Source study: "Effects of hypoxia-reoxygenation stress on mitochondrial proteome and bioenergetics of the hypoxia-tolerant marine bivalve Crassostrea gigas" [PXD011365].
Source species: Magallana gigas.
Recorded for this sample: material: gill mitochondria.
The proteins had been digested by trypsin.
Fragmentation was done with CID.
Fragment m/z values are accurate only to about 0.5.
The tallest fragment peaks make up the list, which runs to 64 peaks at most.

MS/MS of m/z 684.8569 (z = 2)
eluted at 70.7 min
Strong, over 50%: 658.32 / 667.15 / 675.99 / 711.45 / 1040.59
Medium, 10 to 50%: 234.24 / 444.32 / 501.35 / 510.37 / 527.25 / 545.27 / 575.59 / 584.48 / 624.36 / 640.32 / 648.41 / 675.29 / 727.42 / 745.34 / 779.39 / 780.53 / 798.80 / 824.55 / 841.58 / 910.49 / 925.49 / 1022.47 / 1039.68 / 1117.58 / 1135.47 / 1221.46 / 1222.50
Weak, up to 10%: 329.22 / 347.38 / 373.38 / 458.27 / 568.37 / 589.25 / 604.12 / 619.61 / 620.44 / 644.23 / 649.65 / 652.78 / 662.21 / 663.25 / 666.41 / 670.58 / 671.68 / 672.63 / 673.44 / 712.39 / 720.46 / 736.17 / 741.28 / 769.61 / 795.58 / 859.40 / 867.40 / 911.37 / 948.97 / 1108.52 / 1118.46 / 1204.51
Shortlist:
1) GSALDTLSNYLSK: 99%
Calculated monoisotopic mass: 1367.6933 Da; Explained intensity: 58%; Cleavages seen: 9 of 12; Protein: Saccharopine dehydrogenase (NAD(+), L-glutamate-forming) (A0A8W8LL21); Species: Magallana gigas
Peak identities: 711.45 (y6) | 675.99 (precursor-H2O 2+) | 1040.59 (y9) | 658.32 (b7) | 925.49 (y8) | 624.36 (y5) | 824.55 (y7) | 1135.47 (b11) | 1222.50 (b12) | 640.32 (b7-H2O) | 1022.47 (b10) | 745.34 (b8) | 1117.58 (b11-H2O) | 545.27 (b6) | 510.37 (y4) | 234.24 (y2) | 727.42 (b8-H2O) | 444.32 (b5) | 527.25 (b6-H2O) | 347.38 (y6-H2O 2+ or y3) | 712.39 (y6 isotope) | 859.40 (b9) | 329.22 (b4) | 1204.51 (b12-H2O)